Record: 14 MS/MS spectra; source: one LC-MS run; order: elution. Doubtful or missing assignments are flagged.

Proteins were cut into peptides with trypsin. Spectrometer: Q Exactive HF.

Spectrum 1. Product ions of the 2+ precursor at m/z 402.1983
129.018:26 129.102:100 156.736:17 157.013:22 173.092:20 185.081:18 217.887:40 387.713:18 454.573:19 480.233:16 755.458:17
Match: KSQTDAPG - uncertain, 55%; something else - uncertain, 45%
Fragment annotation:
ion	m/z
y2	173.092

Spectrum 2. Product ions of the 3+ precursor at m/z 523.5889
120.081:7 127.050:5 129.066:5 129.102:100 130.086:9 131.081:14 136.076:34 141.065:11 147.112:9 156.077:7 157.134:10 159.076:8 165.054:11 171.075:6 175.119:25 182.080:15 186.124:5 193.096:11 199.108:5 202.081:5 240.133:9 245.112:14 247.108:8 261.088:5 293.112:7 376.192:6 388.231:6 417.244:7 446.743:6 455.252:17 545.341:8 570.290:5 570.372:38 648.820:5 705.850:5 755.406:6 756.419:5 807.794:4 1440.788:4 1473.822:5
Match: GTNSANDHLDRVNR - probable, 90%
Fragment annotation:
ion	m/z
y1	175.119
y7 2+	455.252
a2	131.081
b2-H2O	141.065
b2	159.076
y3	388.231
y7-NH3 2+	446.743
y6-NH3	755.406
y12 2+	705.850
y11 2+	648.820

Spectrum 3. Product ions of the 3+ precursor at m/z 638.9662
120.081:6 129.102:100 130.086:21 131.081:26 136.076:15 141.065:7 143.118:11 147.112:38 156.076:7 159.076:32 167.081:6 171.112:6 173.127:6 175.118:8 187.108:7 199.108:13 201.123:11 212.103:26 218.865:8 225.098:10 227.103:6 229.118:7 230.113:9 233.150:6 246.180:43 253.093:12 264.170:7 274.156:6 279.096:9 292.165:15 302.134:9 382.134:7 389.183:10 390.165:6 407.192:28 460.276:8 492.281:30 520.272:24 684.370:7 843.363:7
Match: ASAVEDHYKDDHSVDVK - probable, 90%
Fragment annotation:
ion	m/z
y1-H2O	129.102
y2	246.180
y1	147.112
b2	159.076
int(YKD)	407.192
b3-H2O	212.103
a2	131.081
y1-NH3	130.086
imm. Y	136.076
b3	230.113
int(SVD)	302.134
y4	460.276
b2-H2O	141.065
y6	684.370
int(EDH)	382.134
y5 2+	274.156

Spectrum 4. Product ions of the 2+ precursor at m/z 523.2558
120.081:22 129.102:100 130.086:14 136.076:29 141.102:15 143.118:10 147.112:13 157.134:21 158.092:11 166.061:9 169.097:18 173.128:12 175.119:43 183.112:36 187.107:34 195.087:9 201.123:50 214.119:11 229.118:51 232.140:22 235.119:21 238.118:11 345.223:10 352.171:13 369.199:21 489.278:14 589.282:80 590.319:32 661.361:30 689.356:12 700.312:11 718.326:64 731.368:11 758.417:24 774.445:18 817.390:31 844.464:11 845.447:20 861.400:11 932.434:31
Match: LDVEGYHGR - secure, 99%
Fragment annotation:
ion	m/z
y5	589.282
y6	718.326
b2	229.118
a2	201.123
y1	175.119
y7	817.390
imm. Y	136.076
y2	232.140
y3	369.199
y3-NH3	352.171
y1-NH3	158.092
y6-H2O	700.312
int(HG)	195.087

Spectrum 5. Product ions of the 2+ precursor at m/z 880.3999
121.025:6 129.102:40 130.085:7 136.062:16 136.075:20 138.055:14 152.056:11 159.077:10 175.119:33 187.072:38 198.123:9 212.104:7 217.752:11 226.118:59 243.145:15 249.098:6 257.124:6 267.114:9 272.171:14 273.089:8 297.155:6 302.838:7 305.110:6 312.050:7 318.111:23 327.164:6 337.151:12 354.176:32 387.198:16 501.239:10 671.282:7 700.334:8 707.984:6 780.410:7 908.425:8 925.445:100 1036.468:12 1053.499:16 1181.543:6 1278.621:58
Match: GEMYPQQPQAQNPDR at M+1 - secure, 99%
Fragment annotation:
ion	m/z
y8	925.445
int(PQ)	226.118
y11	1278.621
b2	187.072
y1	175.119
int(PQQ)	354.176
b3	318.111
imm. Y	136.075
y3	387.198
y9	1053.499
y9-NH3	1036.468
y4	501.239
a2	159.077
int(PQ-CO)	198.123
y8-NH3	908.425
y6	700.334
int(NP)	212.104
int(PQA)	297.155
int(QQ)	257.124

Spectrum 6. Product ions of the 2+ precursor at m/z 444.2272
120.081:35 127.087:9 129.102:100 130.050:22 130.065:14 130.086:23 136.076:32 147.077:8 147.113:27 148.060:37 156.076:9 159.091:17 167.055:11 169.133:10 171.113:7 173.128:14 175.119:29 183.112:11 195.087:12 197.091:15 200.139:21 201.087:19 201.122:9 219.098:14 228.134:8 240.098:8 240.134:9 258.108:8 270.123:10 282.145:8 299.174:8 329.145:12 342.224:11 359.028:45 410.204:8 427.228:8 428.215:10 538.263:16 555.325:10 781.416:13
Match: QVAEQLAE - secure, 99%
Fragment annotation:
ion	m/z
y1	148.060
y1-H2O	130.050
a2	200.139
y2-H2O	201.087
b5-H2O	538.263
y2	219.098
int(AEQ)	329.145
b4	428.215
b2	228.134
b4-H2O	410.204
b3-NH3	282.145
b3	299.174

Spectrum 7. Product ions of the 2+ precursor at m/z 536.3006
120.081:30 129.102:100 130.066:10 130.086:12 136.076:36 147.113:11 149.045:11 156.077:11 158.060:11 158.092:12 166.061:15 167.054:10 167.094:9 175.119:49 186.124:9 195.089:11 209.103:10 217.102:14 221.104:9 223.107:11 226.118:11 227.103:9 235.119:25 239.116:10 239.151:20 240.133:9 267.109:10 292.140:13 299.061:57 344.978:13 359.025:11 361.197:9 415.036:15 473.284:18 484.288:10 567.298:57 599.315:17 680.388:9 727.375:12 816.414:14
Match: VRLDDQVAR - secure, 99%
Fragment annotation:
ion	m/z
y1	175.119
b2-NH3	239.151
y4	473.284
b5	599.315
y7	816.414
y1-NH3	158.092
b6	727.375
b4	484.288

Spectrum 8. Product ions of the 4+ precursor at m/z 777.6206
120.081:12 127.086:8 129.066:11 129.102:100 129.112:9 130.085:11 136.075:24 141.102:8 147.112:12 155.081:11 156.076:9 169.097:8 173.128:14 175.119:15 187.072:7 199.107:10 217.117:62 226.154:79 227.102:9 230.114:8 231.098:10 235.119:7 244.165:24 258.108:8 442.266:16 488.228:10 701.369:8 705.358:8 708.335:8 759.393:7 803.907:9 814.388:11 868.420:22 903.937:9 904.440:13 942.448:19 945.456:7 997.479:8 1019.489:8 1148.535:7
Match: AMREPPVSESRPAPTEATEEGAEDQPKPT - probable, 90%
Fragment annotation:
ion	m/z
y2	217.117
b8	868.420
y9	942.448
y4	442.266
b17 2+ 13C	904.440
y7	814.388
b4	488.228
y2-H2O	199.107
b17 2+	903.937
b15 2+	803.907
imm. R	129.112
int(EGA)	258.108
b9	997.479
b18-H2O 2+	945.456

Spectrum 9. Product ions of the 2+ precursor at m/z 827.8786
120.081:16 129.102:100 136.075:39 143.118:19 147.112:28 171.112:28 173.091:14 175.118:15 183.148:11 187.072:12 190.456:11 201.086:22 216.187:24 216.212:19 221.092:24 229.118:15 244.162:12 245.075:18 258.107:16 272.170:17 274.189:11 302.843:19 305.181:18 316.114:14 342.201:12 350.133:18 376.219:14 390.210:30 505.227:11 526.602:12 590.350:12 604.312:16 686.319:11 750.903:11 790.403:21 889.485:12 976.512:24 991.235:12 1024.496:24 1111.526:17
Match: VAEDESSFSVVDNTR - secure, 99%
Fragment annotation:
ion	m/z
y3	390.210
b2	171.112
y9	1024.496
y7	790.403
a2	143.118
y10	1111.526
y5	604.312
imm. F	120.081
y1	175.118
int(AED)	316.114
y4	505.227

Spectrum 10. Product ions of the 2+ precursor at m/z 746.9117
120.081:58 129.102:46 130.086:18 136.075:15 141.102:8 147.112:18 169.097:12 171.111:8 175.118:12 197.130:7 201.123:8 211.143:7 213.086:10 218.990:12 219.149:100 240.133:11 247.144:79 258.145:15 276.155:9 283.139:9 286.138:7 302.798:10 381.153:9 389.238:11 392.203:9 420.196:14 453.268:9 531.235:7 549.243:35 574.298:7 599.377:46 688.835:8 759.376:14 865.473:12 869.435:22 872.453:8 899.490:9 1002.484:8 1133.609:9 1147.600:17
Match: VFVPANHEPLLEK - secure, 99%
Fragment annotation:
ion	m/z
a2	219.149
b2	247.144
imm. F	120.081
y5	599.377
y1-H2O	129.102
int(PANHE)	549.243
y1-NH3	130.086
y1	147.112
y10	1147.600
y2-H2O	258.145
int(PANH)	420.196
y7	865.473
int(PA)	169.097
y3	389.238
int(EPLL)	453.268
int(PAN)	283.139
int(NHE)	381.153
y2	276.155
int(PA-CO)	141.102
int(VP)	197.130
int(PL)	211.143

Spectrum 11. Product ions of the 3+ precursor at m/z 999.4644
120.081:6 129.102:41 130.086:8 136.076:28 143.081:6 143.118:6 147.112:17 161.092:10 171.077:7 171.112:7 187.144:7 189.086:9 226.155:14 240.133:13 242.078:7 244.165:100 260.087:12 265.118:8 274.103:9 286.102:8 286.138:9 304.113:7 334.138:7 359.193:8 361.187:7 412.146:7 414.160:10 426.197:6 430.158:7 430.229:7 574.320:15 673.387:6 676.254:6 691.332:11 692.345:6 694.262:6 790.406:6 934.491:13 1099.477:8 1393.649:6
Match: TSDGSYTIDGLSADSGSGYQVNFVSKDPK at M+1 - probable, 90%
Fragment annotation:
ion	m/z
y2	244.165
y1-H2O	129.102
imm. Y	136.076
y1	147.112
y5	574.320
y2-H2O	226.155
y8	934.491
int(SDG)	260.087
a2	161.092
int(IDG)	286.138
b2	189.086
int(SAD)	274.103
y3	359.193
y1-NH3	130.086
b3-H2O	286.102
int(YT)	265.118
int(SDG-H2O)	242.078
b3	304.113
int(VNF)	361.187
b5-H2O	430.158
b2-H2O	171.077
int(GL)	171.112
int(VSKD)	430.229
y6	673.387
imm. F	120.081
b7-H2O	694.262
int(GL-CO)	143.118

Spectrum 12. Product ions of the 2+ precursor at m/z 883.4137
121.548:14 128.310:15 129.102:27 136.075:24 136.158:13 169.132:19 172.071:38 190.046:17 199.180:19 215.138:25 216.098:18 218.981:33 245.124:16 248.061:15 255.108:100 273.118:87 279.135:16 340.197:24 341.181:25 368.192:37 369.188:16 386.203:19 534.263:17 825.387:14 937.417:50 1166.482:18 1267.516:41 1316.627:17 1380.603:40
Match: GNTIITNDGNTMLRDM - probable, 90%
Fragment annotation:
ion	m/z
b3-H2O	255.108
b3	273.118
y8	937.417
y11	1267.516
y12	1380.603
b2	172.071
b4-H2O	368.192
int(TI)	215.138
b4	386.203
y10	1166.482
int(NT)	216.098
y4	534.263
a3	245.124

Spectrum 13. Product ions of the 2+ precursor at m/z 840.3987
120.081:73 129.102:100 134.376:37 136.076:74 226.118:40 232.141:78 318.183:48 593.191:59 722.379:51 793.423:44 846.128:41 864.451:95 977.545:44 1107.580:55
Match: SDENGAELAAFTLEGR - probable, 90%
Fragment annotation:
ion	m/z
y8	864.451
y2	232.141
imm. F	120.081
y6	722.379
y7	793.423
y9	977.545

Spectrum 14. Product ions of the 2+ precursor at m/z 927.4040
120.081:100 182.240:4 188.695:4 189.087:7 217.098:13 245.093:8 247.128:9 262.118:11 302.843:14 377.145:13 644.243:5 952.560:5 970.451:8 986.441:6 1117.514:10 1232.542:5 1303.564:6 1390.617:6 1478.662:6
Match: FNDSSADFGRDFFTDL - probable, 90%
Fragment annotation:
ion	m/z
imm. F	120.081
b3	377.145
b2	262.118
y9	1117.514
y2	247.128
b2-NH3	245.093
y8	970.451
y11	1303.564
y12	1390.617
y10	1232.542